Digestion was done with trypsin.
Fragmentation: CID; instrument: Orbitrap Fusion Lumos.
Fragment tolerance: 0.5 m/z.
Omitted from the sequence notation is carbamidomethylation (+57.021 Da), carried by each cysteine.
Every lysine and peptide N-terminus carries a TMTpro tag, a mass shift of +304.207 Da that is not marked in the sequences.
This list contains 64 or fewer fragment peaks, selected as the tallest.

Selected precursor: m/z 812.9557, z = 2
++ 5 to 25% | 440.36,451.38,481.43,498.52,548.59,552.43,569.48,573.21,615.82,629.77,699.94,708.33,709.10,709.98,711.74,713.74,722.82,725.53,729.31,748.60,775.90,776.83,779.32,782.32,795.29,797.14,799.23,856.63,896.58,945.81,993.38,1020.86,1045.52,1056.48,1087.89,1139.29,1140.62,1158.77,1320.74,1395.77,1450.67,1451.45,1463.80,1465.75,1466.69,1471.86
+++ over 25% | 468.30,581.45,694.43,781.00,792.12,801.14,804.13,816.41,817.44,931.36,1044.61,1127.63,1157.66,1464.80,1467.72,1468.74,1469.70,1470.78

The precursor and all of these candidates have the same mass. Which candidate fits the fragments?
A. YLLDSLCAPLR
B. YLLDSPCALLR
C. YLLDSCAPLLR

Answer: C (YLLDSCAPLLR). The b and y ion matches total 10 for A, 11 for B and 14 for C.

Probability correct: 99%
Fragment ions:
816.41: y(7)
1157.66: y(10)
581.45: b(2)
468.30: b(1)
1127.63: b(7)
804.13: p-18(2+)
1044.61: y(9)
694.43: b(3)
931.36: y(8)
817.44: y(7) M+1
440.36: a(1)
569.48: y(5)
896.58: b(5)
1158.77: y(10) M+1
1056.48: b(6)
1140.62: y(10)-17
729.31: y(6)
1450.67: b(10)
1045.52: y(9) M+1